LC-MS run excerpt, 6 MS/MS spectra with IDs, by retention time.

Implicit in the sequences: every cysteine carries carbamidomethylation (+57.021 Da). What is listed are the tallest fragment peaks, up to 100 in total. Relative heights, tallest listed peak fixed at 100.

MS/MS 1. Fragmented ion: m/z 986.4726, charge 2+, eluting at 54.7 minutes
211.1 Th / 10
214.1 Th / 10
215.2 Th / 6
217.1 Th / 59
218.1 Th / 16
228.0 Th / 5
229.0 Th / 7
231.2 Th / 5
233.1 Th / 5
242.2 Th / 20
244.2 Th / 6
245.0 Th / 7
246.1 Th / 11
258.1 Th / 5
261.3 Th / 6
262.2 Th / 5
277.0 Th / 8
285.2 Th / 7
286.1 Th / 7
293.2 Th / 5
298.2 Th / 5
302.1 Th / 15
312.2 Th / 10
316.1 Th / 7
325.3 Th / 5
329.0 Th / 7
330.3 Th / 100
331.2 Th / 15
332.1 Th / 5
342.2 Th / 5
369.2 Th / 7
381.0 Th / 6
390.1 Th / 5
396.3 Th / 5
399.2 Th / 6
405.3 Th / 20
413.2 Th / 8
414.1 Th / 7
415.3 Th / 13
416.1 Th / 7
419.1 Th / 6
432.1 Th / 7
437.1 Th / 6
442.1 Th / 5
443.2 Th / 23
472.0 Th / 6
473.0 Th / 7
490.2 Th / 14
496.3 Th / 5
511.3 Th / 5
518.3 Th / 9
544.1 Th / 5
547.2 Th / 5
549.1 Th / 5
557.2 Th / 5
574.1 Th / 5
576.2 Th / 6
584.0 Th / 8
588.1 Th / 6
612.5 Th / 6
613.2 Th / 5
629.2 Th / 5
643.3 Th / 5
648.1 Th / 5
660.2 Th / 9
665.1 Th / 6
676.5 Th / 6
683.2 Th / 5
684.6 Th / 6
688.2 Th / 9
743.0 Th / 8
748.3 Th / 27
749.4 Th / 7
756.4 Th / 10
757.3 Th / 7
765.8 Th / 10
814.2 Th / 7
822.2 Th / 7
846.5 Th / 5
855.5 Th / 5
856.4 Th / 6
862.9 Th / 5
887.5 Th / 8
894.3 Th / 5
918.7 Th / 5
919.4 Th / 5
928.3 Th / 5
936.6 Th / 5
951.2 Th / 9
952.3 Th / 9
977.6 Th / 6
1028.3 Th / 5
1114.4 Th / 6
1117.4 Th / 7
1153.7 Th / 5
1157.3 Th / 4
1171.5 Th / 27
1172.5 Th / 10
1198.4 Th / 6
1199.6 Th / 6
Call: M[Oxidation]EQIGLIGYGSMADMIAR
P(correct): 0.90
Runners-up: none in contention
Molecular formula: C83H138N22O27S3
Explained intensity: 17%
Bond coverage: 10 of 17
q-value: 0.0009
Matched peaks:
229.0: y2-NH3
246.1: y2
277.0: b2
405.3: b3
490.2: y4
518.3: b4
547.2: a5
557.2: b5-H2O
660.2: a6
688.2: b6
894.3: y8
951.2: y9
1114.4: y10
1171.5: y11
1172.5: y11 isotope

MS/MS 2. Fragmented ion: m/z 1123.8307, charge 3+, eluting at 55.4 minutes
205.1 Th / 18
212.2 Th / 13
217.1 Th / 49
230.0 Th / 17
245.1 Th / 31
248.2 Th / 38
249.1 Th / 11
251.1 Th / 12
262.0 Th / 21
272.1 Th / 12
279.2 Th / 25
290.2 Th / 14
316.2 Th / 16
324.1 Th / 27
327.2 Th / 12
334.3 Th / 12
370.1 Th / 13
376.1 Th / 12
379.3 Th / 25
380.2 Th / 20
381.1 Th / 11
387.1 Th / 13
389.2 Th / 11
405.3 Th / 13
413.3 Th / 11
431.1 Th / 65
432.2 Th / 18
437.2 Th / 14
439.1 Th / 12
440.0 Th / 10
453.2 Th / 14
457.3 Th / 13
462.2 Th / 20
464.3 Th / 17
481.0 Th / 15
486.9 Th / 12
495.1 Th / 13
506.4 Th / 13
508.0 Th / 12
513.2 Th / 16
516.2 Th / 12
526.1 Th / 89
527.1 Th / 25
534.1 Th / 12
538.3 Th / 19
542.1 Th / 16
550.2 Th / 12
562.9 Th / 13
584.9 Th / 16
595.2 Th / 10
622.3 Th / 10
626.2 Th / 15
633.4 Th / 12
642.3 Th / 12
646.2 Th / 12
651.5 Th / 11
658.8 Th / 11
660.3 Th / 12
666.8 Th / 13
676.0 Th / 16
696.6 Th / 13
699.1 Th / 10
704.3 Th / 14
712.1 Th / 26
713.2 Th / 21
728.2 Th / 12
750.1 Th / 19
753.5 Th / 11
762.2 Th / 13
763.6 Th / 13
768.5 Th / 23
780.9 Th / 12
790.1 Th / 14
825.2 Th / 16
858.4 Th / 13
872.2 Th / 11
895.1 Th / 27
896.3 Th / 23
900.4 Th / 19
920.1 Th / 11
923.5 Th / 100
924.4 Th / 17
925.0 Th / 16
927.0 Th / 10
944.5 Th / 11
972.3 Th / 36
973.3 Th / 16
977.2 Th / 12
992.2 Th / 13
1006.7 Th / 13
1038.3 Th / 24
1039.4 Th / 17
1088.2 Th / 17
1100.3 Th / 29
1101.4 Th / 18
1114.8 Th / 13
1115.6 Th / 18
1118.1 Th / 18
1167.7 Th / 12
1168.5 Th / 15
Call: KLYESFGFQYCEPFADYGEDPNSVFMTK
P(correct): 0.99
Runners-up: none in contention
Molecular formula: C155H213N33O48S2
Explained intensity: 26%
Bond coverage: 7 of 27
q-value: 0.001
Matched peaks:
248.2: y2
387.1: b3-H2O
526.1: y4
527.1: y4 isotope
534.1: b4
712.1: y6 or b11++
825.2: b7 or b13++
923.5: y8
924.4: y8 isotope
972.3: b8
973.3: b8 isotope
1038.3: y9
1039.4: y9 isotope
1100.3: b9
1101.4: b9 isotope

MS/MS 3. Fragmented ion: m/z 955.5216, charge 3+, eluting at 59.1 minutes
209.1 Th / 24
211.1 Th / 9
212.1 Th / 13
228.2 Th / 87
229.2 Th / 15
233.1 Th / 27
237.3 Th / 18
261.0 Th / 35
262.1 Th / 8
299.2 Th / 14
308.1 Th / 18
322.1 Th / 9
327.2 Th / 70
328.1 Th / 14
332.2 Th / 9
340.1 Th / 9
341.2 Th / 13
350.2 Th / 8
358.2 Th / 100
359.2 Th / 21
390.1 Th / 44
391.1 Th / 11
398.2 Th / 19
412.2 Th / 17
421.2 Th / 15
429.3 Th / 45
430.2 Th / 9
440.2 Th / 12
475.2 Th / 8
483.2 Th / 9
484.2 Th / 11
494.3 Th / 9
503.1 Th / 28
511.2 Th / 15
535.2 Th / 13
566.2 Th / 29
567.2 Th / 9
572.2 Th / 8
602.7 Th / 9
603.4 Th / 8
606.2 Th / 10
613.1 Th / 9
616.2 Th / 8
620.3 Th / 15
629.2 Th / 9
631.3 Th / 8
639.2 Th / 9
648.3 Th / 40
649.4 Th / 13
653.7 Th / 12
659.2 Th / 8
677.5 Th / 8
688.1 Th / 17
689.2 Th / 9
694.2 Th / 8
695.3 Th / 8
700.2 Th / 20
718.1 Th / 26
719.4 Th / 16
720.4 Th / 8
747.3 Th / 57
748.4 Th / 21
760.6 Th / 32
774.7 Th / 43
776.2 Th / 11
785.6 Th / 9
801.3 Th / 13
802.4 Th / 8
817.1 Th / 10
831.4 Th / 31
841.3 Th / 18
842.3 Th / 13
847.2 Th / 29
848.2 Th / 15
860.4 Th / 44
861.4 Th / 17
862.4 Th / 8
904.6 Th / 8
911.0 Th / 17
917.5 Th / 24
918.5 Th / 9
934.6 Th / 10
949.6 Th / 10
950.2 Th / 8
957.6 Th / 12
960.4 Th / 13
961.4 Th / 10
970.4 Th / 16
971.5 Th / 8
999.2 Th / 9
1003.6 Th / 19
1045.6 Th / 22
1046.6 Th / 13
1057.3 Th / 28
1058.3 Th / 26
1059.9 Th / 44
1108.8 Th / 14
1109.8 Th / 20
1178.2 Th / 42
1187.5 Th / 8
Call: LNVLAHVLGKPYEIIFSEFQHAPNK
P(correct): 0.99
Runners-up: none in contention
Molecular formula: C135H206N34O35
Explained intensity: 53%
Bond coverage: 21 of 24
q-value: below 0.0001
Matched peaks:
228.2: b2
261.0: y2
299.2: a3
327.2: b3
340.1: y3-H2O
358.2: y3
359.2: y3 isotope
429.3: y4
430.2: y4 isotope
440.2: b4
511.2: b5
566.2: y5
567.2: y5 isotope
572.2: b11++
631.3: b6-NH3
648.3: b6
649.4: b6 isotope
694.2: y6
718.1: b13++
747.3: b7
748.4: b7 isotope
774.7: b14++
831.4: b15++
841.3: y7
842.3: y7 isotope
860.4: b8
861.4: b8 isotope
904.6: b16++
917.5: b9
918.5: b9 isotope
949.6: prec-H2O+++
970.4: y8
971.5: y8 isotope
1045.6: b10
1046.6: b10 isotope
1057.3: y9
1059.9: y18++
1187.5: y10-NH3

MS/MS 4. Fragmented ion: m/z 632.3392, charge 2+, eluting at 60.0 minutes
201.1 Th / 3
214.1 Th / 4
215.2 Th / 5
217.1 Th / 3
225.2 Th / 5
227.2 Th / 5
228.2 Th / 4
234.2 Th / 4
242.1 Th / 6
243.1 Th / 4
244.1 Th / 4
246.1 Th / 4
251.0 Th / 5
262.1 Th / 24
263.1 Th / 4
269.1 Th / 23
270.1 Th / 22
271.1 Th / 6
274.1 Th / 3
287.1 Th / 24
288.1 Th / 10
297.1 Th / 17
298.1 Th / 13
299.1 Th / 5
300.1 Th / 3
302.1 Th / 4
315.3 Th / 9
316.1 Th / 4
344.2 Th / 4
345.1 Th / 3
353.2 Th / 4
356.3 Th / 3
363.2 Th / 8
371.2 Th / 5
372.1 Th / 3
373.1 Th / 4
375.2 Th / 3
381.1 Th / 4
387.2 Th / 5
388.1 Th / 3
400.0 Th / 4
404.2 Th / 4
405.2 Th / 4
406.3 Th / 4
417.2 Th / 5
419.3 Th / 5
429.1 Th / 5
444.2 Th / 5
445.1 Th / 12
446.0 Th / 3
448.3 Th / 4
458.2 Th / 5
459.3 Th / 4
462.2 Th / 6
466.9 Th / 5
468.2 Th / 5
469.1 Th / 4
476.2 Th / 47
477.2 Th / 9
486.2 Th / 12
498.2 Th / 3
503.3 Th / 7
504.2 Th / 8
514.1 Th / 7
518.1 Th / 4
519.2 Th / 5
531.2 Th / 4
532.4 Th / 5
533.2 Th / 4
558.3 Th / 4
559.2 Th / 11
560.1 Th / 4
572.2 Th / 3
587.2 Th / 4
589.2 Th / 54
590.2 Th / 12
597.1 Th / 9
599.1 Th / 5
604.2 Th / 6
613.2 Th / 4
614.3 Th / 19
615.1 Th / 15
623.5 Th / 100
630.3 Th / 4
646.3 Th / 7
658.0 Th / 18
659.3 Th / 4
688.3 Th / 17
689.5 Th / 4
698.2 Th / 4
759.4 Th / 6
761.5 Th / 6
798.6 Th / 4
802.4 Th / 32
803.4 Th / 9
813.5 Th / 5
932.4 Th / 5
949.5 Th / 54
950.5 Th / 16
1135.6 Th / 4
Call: QWFNVIGMLR
P(correct): 0.99
Runners-up: none in contention
Molecular formula: C59H90N16O13S
Explained intensity: 50%
Bond coverage: 8 of 9
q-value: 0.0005
Matched peaks:
287.1: a2
288.1: y2
297.1: b2-H2O
419.3: y3
444.2: b3-H2O
445.1: b3-NH3
446.0: b3-NH3 isotope
458.2: y4-H2O
462.2: b3
476.2: y4
477.2: y4 isotope
559.2: b4-NH3
560.1: b4-NH3 isotope
589.2: y5
590.2: y5 isotope
623.5: prec-H2O++
688.3: y6
689.5: y6 isotope
802.4: y7
803.4: y7 isotope
949.5: y8
950.5: y8 isotope
1135.6: y9

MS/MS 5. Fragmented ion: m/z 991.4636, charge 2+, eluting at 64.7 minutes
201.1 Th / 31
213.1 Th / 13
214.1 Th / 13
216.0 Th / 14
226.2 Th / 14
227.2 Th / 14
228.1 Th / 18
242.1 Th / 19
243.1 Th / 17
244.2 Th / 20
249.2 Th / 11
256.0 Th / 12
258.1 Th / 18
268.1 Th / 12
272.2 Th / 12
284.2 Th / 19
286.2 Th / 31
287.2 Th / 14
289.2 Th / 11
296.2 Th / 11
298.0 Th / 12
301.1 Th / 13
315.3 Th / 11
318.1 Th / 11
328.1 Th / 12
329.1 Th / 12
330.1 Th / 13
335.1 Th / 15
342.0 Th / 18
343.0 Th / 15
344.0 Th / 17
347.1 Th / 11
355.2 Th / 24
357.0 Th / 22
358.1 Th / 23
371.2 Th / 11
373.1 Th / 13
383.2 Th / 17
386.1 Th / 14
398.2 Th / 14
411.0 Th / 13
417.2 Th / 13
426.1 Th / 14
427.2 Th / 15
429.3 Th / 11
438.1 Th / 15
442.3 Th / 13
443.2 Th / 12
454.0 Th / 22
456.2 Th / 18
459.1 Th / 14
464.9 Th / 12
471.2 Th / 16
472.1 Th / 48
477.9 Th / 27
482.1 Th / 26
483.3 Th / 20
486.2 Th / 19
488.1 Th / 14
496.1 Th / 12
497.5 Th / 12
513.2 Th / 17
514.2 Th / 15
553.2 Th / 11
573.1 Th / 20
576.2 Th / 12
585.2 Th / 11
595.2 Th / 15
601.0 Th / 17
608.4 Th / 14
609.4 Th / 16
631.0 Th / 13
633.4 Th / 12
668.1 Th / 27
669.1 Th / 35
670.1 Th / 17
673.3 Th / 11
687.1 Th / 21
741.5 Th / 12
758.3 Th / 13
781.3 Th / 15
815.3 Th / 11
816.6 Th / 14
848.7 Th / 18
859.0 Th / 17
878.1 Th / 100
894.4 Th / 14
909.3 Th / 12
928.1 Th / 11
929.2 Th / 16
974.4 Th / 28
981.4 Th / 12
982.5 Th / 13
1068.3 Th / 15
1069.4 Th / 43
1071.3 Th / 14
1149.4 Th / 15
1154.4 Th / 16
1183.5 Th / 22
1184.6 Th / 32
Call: DLPGMADVDSSLLWFCR
P(correct): 0.90
Runners-up: none in contention
Molecular formula: C87H132N22O27S2
Explained intensity: 16%
Bond coverage: 9 of 16
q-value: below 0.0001
Matched peaks:
201.1: a2
298.0: a3
335.1: y2
355.2: a4
383.2: b4
482.1: y3
486.2: a5
496.1: b5-H2O
585.2: b6
668.1: y4
781.3: y5
894.4: y6
981.4: y7
982.5: prec-H2O++
1068.3: y8
1183.5: y9 or b12-H2O

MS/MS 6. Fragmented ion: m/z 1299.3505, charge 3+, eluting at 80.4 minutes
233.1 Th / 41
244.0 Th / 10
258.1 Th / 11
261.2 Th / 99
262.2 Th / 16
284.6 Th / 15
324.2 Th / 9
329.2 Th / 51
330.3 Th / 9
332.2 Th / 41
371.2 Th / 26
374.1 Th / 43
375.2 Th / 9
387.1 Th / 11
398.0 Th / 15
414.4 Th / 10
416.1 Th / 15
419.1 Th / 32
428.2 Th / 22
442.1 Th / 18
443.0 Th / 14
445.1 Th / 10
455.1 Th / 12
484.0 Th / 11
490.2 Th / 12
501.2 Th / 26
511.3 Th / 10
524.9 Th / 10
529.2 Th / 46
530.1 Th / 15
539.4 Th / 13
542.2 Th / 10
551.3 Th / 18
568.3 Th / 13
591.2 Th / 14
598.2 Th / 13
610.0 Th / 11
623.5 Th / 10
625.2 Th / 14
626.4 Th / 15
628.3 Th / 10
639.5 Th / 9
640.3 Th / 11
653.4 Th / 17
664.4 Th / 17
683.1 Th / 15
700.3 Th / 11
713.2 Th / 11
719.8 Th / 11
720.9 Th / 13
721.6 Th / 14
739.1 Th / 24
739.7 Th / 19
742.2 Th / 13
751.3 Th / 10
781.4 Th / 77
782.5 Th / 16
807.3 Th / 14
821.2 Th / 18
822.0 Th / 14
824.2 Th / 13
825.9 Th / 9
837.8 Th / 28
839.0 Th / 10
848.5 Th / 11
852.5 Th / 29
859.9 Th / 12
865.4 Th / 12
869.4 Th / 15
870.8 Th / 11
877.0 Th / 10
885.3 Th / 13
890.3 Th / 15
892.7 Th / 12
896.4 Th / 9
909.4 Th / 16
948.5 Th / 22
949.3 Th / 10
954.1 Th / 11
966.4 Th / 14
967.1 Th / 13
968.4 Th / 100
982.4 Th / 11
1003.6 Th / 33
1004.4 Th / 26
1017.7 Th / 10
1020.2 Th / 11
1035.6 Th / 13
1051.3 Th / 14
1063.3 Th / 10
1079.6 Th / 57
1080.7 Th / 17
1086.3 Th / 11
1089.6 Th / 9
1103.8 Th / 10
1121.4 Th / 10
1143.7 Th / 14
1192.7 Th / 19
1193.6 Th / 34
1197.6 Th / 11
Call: AAWLSPILGGIIGGGLMLGIAPYLPSDQNQATETASANK
P(correct): 0.99
Runners-up: none in contention
Molecular formula: C174H279N45O54S
Explained intensity: 40%
Bond coverage: 17 of 38
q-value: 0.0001
Matched peaks:
261.2: y2
329.2: b3
332.2: y3
419.1: y4
442.1: b4
490.2: y5
529.2: b5
530.1: b5 isotope
591.2: y6
626.4: b6
781.4: y15++
821.2: y8
852.5: b8
909.4: b9
948.5: b10-H2O
949.3: b10-H2O isotope
968.4: y18++
1003.6: y19++
1079.6: b11
1080.7: b11 isotope
1192.7: b12

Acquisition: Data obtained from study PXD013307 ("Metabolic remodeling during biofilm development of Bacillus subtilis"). Organism: Bacillus subtilis subsp. subtilis NCIB 3610 = ATCC 6051 = DSM 10. Time-resolved study of metabolic remodeling during pellicle biofilm development in Bacillus subtilis, combining metabolomics, transcriptomics and proteomics. Biofilm cells were sampled at time points from 8 to 32 hours of growth; these runs are proteomic analyses of late biofilm time points. The sample: strain: NCIB 3610; material: pellicle biofilm cells; time: 32 h. Protein digestion was performed with trypsin. Precursors were fragmented using HCD. Fragments were measured at unit resolution, so match them within 0.5 m/z.